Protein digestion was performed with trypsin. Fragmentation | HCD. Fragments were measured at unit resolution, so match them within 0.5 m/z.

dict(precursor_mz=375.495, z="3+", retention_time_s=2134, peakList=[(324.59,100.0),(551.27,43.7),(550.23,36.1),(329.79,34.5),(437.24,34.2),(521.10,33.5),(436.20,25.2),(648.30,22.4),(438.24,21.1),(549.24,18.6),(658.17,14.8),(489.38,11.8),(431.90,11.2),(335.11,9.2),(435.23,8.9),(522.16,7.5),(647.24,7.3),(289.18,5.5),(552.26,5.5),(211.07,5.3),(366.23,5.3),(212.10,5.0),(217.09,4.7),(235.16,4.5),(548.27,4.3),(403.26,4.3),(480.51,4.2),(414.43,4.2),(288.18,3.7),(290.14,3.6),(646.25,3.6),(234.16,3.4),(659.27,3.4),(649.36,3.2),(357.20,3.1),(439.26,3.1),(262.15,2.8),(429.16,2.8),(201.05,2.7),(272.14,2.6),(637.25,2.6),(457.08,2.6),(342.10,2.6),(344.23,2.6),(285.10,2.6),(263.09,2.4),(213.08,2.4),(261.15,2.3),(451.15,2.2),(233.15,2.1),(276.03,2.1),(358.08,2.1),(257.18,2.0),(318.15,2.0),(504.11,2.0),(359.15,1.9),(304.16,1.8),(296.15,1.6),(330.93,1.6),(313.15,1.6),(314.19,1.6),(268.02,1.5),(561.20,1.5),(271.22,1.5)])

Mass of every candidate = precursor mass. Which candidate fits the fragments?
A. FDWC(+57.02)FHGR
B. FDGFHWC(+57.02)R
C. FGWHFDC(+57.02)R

B

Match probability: 99%
Peak labels: 329.79 [y4^2], 521.10 [y3], 658.17 [y4], 489.38 [y7^2], 431.90 [y6^2], 335.11 [y2], 522.16 [y3 13C], 659.27 [y4 13C]